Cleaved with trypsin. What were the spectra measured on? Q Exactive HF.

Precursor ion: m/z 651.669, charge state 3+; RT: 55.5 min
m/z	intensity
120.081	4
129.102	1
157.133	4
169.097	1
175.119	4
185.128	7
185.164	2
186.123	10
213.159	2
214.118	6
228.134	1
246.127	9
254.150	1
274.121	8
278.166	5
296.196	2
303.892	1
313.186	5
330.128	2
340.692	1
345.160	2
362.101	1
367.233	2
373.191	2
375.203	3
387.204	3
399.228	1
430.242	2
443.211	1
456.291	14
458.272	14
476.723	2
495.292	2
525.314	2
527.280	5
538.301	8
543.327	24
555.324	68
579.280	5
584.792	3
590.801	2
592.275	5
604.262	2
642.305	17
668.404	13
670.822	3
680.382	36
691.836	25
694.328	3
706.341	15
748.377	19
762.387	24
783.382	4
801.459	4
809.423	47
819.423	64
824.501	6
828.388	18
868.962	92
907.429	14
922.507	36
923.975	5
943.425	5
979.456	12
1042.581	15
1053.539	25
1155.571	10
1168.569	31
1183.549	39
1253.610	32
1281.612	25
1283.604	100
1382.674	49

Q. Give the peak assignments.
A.
175.119  y1 +R
456.291  y4 +PLA
543.327  y5 +S
680.382  y6 +H
340.692  y6 2+
809.423  y7 +E
922.507  y8 +L
1053.539  y9 +M
527.280  y9 2+
1168.569  y10 +D
584.792  y10 2+
1283.604  y11 +D
642.305  y11 2+
1382.674  y12 +V
691.836  y12 2+
748.377  y13 2+ +L
828.388  y14 2+ +C[Carbamidomethyl]
185.128  b2 +IA
525.314  y5-H2O
157.133  a2
185.164  int. LV-CO
213.159  int. LV
246.127  int. IC[Carbamidomethyl]-CO
274.121  int. IC[Carbamidomethyl]
330.128  int. VDD
345.160  int. AIC[Carbamidomethyl]
362.101  int. DDM
373.191  int. C[Carbamidomethyl]LV
387.204  int. IC[Carbamidomethyl]L
443.211  int. LVDD

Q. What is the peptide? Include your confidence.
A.
- IAIC[Carbamidomethyl]LVDDMLEHSPLAR	confident, 99%

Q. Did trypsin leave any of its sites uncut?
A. No missed sites.

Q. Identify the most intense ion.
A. m/z 1283.604, ion y11, the last 11 residues (DDMLEHSPLAR), charge 1+.